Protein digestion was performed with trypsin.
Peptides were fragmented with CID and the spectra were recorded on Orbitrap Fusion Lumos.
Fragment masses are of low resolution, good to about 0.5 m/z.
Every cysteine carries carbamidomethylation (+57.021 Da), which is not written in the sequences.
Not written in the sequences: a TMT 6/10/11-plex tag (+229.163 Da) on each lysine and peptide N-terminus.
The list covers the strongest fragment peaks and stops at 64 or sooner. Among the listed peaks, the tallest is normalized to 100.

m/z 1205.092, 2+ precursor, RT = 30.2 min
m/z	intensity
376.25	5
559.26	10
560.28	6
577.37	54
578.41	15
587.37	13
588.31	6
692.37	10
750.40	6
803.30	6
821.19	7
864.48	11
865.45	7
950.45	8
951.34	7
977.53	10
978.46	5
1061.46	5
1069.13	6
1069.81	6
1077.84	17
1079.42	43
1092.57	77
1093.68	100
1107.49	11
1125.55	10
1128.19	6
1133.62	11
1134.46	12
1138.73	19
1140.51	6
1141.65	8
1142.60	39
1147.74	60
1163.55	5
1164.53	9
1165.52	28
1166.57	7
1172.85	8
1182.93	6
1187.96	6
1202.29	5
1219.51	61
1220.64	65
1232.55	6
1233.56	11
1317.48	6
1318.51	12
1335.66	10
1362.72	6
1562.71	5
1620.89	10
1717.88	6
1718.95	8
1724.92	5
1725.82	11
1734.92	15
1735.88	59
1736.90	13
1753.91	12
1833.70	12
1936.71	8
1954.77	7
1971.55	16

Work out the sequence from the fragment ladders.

The neutral mass of the precursor (m/z 1205.092, 2+) is 2408.169 Da.

From a start of water plus a proton (19.018), the y ions read from the C-terminal end:
y1 376.25: +357.23 = K(+229.16)
y3 577.37: +201.12 = possibly N + S (order not shown)
y4 692.37: +115.00 = D
y6 950.45: +258.08 = perhaps E + E
y7 1079.42: +128.97 = E
y9 1317.48: +238.06 = possibly H + T (order not shown)
The whole peptide (MH+) lies 1091.70 above the last y ion, matching a stretch that the mass alone does not identify

b ladder, read from the N-terminal end, beginning with a proton (1.007):
b1 587.37: +586.36 = K(+229.16) with the terminal +229.16
b2 750.40: +163.03 = Y
b3 864.48: +114.08 = N
b4 977.53: +113.05 = L/I
b5 1092.57: +115.04 = D
b6 1163.55: +70.98 = A
b(n) 1717.88: +554.33 = a stretch that the mass alone does not identify

Joining the ladders at b 1163.55 and y 1079.42: 167.21 = a stretch that the mass alone does not identify

Combined: KYNLDA[167.21]E[258.08]D[201.12]K. These steps give only the mass of each gap. L is written for L/I.

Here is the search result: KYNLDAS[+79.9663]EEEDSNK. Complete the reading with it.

167.21: S[+79.9663], 166.998 by calculation
258.08: EE, 258.085 by calculation
201.12: SN, 201.075 by calculation
Whole peptide: calculated 2408.172 Da, measured 2408.169.

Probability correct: 0.99
Ions assigned:
1092.57  b5
1219.51  y9-98
577.37  y3
1079.42  y7
1734.92  b11-98
578.41  y3 M+1
587.37  b1
864.48  b3
559.26  y3-18 or a1
692.37  y4
977.53  b4
950.45  y6
1718.95  b10 M+1
865.45  b3 M+1
1317.48  y9
1717.88  b10
750.40  b2
803.30  y5-18
588.31  b1 M+1
1232.55  b7-98
1163.55  b6
376.25  y1
1061.46  y7-18
978.46  b4 M+1
1724.92  y13-98